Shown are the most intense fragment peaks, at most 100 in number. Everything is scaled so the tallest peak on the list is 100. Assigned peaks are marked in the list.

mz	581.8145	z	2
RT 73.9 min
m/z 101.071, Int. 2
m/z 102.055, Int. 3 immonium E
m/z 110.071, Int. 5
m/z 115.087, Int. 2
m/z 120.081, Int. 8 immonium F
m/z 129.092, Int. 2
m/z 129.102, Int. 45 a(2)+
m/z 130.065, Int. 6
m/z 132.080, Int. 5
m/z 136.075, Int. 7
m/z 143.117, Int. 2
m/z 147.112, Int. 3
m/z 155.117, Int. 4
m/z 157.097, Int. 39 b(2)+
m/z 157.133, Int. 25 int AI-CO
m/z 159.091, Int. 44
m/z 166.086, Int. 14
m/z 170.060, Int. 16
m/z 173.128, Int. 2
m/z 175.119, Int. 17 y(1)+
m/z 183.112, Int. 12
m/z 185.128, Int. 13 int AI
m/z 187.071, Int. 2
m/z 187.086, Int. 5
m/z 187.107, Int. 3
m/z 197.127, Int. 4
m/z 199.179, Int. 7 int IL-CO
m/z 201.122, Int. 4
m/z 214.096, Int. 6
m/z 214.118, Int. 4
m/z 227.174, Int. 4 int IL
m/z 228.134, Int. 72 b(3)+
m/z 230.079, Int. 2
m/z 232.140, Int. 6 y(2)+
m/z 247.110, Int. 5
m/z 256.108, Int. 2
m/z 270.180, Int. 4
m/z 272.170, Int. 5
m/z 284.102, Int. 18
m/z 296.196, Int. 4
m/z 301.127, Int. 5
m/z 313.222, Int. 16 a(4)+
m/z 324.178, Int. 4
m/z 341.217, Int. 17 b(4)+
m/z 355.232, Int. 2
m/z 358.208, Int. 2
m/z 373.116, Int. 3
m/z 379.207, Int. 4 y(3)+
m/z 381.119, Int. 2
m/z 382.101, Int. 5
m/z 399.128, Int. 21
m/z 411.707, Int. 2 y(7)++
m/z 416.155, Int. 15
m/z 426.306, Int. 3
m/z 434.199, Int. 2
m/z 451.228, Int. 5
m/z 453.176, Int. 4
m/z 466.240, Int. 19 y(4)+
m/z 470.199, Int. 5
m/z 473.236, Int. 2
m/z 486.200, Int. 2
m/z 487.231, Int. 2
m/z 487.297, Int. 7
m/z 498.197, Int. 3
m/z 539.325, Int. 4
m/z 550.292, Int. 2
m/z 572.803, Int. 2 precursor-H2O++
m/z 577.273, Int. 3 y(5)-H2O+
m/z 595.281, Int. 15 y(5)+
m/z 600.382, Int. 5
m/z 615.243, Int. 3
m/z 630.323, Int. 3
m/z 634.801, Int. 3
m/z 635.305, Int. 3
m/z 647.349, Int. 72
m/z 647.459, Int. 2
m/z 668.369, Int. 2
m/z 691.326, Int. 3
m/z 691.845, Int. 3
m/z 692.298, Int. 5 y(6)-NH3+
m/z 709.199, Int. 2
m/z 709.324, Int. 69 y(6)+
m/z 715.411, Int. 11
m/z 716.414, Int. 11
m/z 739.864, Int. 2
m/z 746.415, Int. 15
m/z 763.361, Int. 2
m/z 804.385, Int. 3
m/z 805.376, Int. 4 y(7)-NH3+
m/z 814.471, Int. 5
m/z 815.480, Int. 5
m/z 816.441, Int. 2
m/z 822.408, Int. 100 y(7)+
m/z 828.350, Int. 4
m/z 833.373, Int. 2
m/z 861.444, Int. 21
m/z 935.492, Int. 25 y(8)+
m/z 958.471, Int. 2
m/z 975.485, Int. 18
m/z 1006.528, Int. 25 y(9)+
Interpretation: GVAILNESFGR [99%]
Modifications: none; Elemental formula: C51H83N15O16; Monoisotopic mass: 1161.6142 Da; Error: +0.2 ppm; Bond coverage: 9 of 10; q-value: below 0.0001; Residues the ladder does not order: G1-V2

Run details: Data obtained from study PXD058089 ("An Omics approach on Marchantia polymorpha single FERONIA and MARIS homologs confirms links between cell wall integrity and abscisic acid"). Taxon: Marchantia polymorpha. Sample conditions: run type: fraction series; material: thallus with rhizoids; pooled conditions: Tak-1, Tak-2, Mpfer-1, Mpmri-1; extract: strong cation exchange fractionation; fraction: SCX fraction 8. Proteolysis was carried out with trypsin. MS/MS on Q Exactive Plus, fragmentation by HCD.